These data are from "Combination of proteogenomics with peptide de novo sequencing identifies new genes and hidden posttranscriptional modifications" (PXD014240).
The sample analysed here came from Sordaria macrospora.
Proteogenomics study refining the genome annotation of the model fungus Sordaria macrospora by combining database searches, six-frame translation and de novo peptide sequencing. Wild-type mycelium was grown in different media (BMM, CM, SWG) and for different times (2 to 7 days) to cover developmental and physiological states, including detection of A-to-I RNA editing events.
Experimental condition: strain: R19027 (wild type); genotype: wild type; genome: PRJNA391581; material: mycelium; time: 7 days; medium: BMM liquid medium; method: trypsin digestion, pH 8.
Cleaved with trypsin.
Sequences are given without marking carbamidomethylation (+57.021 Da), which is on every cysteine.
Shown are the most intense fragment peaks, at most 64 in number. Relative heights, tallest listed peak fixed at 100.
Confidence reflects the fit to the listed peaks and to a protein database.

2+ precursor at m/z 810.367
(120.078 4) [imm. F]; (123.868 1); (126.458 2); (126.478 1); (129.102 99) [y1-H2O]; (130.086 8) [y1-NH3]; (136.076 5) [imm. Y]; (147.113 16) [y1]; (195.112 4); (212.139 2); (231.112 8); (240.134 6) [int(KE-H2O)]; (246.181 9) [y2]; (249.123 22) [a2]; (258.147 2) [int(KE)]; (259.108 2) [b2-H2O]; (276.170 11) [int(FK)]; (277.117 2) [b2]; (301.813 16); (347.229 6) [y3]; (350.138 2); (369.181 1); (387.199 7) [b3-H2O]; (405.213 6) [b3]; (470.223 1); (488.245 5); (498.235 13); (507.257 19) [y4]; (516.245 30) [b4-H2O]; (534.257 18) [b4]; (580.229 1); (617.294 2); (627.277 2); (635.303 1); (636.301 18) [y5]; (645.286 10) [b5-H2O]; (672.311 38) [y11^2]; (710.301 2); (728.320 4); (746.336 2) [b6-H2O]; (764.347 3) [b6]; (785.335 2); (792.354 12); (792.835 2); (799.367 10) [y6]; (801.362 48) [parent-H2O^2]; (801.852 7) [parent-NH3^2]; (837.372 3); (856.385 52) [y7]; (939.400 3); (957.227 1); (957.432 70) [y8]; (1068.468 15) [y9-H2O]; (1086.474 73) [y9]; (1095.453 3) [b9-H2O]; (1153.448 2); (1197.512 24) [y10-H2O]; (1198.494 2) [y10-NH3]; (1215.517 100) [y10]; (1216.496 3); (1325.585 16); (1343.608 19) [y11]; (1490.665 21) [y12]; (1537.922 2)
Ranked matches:
1. EFKEETGYECTVK 0.99
Mods: only the fixed ones
Chemical formula: C70H106N16O26S
Calculated mass: 1618.7185 Da
Bonds covered: 12 of 12
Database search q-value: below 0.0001
Protein match: Nudix hydrolase domain-containing protein (SMACR_08825, A0A8S8ZEF6)
Position in protein: 177-189
Observed mass: 1618.719 Da
Order not shown by the fragments: none